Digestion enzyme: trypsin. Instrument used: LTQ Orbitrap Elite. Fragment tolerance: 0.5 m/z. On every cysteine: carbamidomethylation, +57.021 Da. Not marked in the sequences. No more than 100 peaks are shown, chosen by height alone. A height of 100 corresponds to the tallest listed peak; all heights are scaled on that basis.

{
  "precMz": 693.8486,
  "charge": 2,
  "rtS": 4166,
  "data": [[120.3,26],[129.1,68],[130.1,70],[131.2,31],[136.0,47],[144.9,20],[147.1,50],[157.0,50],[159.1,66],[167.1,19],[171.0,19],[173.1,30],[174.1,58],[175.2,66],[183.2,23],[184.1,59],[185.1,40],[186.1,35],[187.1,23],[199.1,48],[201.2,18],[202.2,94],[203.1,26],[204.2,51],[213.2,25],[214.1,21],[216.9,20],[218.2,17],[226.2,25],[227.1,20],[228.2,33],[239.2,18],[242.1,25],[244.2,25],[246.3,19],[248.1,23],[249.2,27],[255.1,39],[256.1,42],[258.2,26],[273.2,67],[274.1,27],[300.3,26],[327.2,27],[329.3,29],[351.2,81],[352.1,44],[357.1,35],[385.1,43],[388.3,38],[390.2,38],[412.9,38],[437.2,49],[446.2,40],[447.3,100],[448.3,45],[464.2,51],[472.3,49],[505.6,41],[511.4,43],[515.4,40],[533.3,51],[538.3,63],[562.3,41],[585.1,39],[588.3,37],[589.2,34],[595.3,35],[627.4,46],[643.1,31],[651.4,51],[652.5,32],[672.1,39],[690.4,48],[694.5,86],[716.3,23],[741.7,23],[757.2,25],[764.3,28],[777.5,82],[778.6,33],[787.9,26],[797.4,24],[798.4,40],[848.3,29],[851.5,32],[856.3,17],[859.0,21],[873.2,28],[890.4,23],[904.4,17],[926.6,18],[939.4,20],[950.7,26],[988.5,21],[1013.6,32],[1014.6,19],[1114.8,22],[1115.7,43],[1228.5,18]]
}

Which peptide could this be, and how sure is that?
NSATSEGLYIFGK
Certainty: high, 99%

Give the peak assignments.
202.2 = b2+, 351.2 = y3+, 273.2 = b3+, 184.1 = b2-H2O+, 174.1 = a2+, 204.2 = y2+, 464.2 = y4+, 147.1 = y1+, 136.0 = Y immonium, 627.4 = y5+, 256.1 = b3-NH3+, 357.1 = b4-NH3+, 1013.6 = y9+, 797.4 = y7+, 1114.8 = y10+, 1014.6 = y9+ isotope, 926.6 = y8+

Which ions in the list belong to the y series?
y1, y2, y3, y4, y5, y7, y8, y9 and y10.

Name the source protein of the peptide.
Endonuclease/exonuclease/phosphatase domain-containing protein (FOXG_06166, A0A0J9UWP0), residues 62 to 74.

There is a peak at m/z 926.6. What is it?
The peak at m/z 926.6 is assigned to y8+, which represents the last 8 residues (EGLYIFGK), charge 1+.

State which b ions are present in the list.
b2 and b3.